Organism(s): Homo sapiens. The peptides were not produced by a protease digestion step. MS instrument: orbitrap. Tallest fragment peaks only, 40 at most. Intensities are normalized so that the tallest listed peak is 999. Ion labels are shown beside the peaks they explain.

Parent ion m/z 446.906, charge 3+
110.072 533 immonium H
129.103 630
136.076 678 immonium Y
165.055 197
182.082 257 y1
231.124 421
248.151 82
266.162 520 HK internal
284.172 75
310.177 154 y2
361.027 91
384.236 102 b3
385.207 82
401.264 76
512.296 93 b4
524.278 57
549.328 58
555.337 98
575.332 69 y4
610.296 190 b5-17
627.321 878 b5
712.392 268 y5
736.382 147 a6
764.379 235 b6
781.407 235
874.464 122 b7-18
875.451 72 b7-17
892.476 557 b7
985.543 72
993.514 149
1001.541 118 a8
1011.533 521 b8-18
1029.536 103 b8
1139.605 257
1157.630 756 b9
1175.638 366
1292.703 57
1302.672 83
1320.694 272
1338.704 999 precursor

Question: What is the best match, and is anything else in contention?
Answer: RINQDHKHKY, 99%